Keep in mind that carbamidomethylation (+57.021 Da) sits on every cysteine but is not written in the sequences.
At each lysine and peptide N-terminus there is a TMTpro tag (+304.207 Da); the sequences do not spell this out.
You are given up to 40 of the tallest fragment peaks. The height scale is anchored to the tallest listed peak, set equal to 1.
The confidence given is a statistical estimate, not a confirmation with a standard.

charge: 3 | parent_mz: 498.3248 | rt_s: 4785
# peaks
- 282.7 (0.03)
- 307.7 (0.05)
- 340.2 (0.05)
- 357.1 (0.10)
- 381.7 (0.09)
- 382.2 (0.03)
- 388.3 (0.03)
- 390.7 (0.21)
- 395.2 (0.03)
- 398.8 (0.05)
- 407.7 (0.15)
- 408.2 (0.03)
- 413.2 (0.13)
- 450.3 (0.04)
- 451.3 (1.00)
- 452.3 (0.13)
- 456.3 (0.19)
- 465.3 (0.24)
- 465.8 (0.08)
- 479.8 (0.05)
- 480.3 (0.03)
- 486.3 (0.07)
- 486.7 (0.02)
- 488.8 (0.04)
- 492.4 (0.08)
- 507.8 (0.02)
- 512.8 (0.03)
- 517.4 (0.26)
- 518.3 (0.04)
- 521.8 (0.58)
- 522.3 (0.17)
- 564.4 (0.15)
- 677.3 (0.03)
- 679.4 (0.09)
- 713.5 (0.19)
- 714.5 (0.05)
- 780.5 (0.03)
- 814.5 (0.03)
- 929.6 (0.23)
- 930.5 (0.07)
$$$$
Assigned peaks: y_1 at 451.3 | y_2 at 564.4 | y_2++ at 282.7 | y_3 at 679.4 | y_3++ at 340.2 | y_4 at 780.5 | y_4++ at 390.7 | y_6++ at 488.8 | b_2 at 517.4 | b_4 at 713.5 | b_4++ at 357.1 | b_5 at 814.5 | b_5++ at 407.7 | b_6 at 929.6 | b_6++ at 465.3 | b_7++ at 521.8 | y_4-H2O++ at 381.7 | y_6-H2O++ at 479.8 | b_5-H2O++ at 398.8 | b_6-H2O++ at 456.3 | b_7-H2O++ at 512.8 | y_1 iso1 at 452.3 | b_2 iso1 at 518.3 | b_4 iso1 at 714.5 | b_6 iso1 at 930.5
ID: LVPVTDLK 99%
PTMs: only the fixed ones | Chemical formula: C57[13C]14H123N11[15N]4O18 | Calculated monoisotopic mass: 1491.9522 Da | Precursor mass error: +0.3 ppm | Backbone bonds with an ion: 5 of 7 | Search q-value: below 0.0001 | Measured neutral mass: 1491.953 Da | Order not fixed by the main ion series: L1-V2, P3-V4

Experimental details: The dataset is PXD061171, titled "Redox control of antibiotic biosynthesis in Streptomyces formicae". Organism: Streptomyces formicae. Experimental condition: material: whole-cell biomass; medium: SFM agar; time: 5 days growth. Enzyme used for proteolysis: trypsin. Acquisition: CID on Orbitrap Eclipse. Fragment m/z values are accurate only to about 0.5.